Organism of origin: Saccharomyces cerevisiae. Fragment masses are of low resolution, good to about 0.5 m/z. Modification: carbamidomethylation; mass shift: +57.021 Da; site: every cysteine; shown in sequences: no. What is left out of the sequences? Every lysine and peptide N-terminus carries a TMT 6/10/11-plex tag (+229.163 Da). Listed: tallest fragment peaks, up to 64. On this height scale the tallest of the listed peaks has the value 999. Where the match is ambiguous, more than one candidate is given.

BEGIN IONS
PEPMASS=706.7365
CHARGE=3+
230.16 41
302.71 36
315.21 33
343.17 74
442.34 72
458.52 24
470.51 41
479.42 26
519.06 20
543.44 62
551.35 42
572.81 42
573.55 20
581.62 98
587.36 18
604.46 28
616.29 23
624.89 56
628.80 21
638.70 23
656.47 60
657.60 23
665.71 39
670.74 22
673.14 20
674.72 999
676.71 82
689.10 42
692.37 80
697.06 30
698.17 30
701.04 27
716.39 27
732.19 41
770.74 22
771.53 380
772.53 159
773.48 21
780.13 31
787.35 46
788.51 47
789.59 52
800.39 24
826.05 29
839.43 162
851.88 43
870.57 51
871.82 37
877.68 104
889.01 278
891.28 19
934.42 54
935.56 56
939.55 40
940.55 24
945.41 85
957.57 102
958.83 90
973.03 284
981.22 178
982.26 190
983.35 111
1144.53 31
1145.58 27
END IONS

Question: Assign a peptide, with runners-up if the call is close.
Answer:
  LVTIDVSPIFAECIRR | 0.99

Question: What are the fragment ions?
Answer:
ion	m/z
y11++	674.72
b5	771.53
b15++	973.03
y14++	839.43
b5 M+1	772.53
b7	957.57
y9++	581.62
b1	343.17
b2	442.34
b3	543.44
b4	656.47
y10++	624.89
b6	870.57
y13++	788.51
b7-H2O	939.55
y4++	302.71
a1	315.21
y4	604.46
y5-NH3	716.39
b7-H2O M+1	940.55
b4 M+1	657.60

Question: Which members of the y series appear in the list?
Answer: y4, y9, y10, y11, y13 and y14.

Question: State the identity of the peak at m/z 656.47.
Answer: The ion b4 accounts for m/z 656.47: the first 4 residues (LVTI), charge 1+.

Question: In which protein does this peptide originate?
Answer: Ribose-phosphate pyrophosphokinase 1 (PRS1, P32895), residues 395 to 410.

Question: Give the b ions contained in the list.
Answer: b1, b2, b3, b4, b5, b6, b7 and b15.